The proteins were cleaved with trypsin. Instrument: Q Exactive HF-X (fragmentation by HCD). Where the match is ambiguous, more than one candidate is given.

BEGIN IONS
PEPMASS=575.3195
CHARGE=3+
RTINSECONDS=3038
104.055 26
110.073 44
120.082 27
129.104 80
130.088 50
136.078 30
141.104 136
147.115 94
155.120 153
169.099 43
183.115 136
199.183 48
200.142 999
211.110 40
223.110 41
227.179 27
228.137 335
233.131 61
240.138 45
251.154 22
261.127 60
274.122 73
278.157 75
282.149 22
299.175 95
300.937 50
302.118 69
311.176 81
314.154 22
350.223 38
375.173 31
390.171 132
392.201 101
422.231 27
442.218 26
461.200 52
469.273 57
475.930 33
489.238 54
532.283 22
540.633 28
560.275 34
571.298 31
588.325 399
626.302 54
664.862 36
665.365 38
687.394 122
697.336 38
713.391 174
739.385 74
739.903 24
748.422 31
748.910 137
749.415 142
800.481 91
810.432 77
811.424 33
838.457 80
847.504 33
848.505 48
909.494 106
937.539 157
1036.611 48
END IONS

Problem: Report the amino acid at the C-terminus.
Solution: K, lysine.

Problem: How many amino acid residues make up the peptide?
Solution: 15 residues long.

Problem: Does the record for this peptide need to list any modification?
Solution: Nope.

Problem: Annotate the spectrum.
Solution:
147.115 y1+ +K
278.157 y2+ +M
392.201 y3+ +N
588.325 y5+ +PV
687.394 y6+ +V
800.481 y7+ +L
937.539 y8+ +H
469.273 y8++
1036.611 y9+ +V
664.862 y11++ +YE
713.391 y12++ +P
475.930 y12+++
748.910 y13++ +A
228.137 b2+ +NI
299.175 b3+ +A
129.104 y1-H2O+
130.088 y1-NH3+
261.127 y2-NH3+
375.173 y3-NH3+
571.298 y5-NH3+
739.903 y13-H2O++
211.110 b2-NH3+
282.149 b3-NH3+
200.142 a2+
141.104 int AP-CO
169.099 int AP
251.154 int HL
311.176 int PVN
350.223 int VHL
390.171 int PYE
442.218 int PVNM
489.238 int PYEV
626.302 int PYEVH
739.385 int PYEVHL
104.055 M immonium
110.073 H immonium
136.078 Y immonium
665.365 y11++ M+1
749.415 y13++ M+1

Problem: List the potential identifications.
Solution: NIAPYEVHLVPVNMK
ID confidence: almost certain, 99%